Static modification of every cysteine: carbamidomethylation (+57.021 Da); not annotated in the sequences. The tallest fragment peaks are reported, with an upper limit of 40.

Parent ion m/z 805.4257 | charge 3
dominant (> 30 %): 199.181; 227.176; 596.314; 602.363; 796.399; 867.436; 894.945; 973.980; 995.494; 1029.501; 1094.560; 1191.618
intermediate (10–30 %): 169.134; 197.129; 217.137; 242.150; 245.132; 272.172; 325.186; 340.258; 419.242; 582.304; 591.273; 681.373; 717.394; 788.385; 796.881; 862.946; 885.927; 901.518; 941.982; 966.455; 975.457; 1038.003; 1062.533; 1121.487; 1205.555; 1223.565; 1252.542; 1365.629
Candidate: ILLQGTPVAQM[+15.9949]TEDAIDGERLK 90%
Cleavages seen: 8 of 21 | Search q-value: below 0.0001 | Taxon: Bos taurus | Neutral mass: 2413.255 Da | Order not fixed by the main ion series: G5-T6, P7-V8, A9-D14, A15-I16, G18-K22
Assigned peaks: {"169.134": "internal PV-CO", "197.129": "internal PV", "199.181": "a2", "227.176": "b2", "242.150": "internal LQ", "340.258": "b3", "602.363": "y5", "717.394": "y6", "788.385": "y14-NH3++", "796.881": "y14++", "862.946": "y16-CH4SO++", "885.927": "y16-H2O++", "894.945": "y16++", "901.518": "y8", "941.982": "y18-CH4SO++", "973.980": "y18++", "1029.501": "y19-NH3++", "1038.003": "y19++", "1094.560": "y20++"}
Looks chimeric with: LDDGHLNNSLGSPVQADVYFPR, charge 3, m/z 805.40; its peaks: y2 272.172, y3 419.242, y4 582.304, y5 681.373, y6 796.399, y7 867.436, y8 995.494, y10 1191.618, b12 1223.565

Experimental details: Organism(s): Bos taurus. Experimental condition: material: testes parenchyma. Proteins were proteolysed with trypsin. Fragmentation was carried out by HCD, with Q Exactive as the instrument.